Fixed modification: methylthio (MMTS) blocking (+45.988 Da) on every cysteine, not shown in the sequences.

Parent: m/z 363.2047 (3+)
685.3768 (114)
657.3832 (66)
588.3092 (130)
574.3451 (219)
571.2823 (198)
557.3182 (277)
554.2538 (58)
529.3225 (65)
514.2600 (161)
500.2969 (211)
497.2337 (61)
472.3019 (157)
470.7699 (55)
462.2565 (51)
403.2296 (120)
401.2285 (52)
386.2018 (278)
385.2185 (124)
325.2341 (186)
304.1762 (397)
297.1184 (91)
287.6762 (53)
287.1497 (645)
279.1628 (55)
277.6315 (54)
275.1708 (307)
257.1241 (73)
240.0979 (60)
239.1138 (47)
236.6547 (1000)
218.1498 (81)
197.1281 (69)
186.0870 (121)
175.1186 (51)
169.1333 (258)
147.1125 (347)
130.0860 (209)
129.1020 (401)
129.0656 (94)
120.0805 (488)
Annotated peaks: 120.0805 imm(F) | 129.0656 internal-GA | 129.1020 y1-H2O | 130.0860 y1-NH3 | 147.1125 y1 | 169.1333 internal-PV-CO | 186.0870 internal-GQ | 197.1281 internal-PV | 218.1498 y2 | 257.1241 internal-QQ | 275.1708 y3 | 279.1628 b5++ | 287.1497 b2-NH3 | 304.1762 b2 | 385.2185 y4-H2O | 386.2018 y4-NH3 | 401.2285 b3 | 403.2296 y4 | 462.2565 y9-NH3++ | 470.7699 y9++ | 472.3019 a4 | 500.2969 b4 | 514.2600 y5-NH3 | 529.3225 a5 | 557.3182 b5 | 571.2823 y6-NH3 | 588.3092 y6 | 657.3832 a6 | 685.3768 b6
Interpretation: FRPVGQQGAK [0.99]
PTMs: none
Formula: C48H78N16O13
Calculated monoisotopic mass: 1086.5934 Da
Precursor mass error: -1.1 ppm
Matched intensity: 75%
Backbone bonds with an ion: 9 of 9
Taxon: Marchantia polymorpha
Observed mass: 1086.592 Da
Residues whose order the peaks leave open: none

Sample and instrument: Sample origin: Marchantia polymorpha. Proteins were digested with trypsin. Acquisition details: instrument Orbitrap Exploris 480, fragmentation HCD.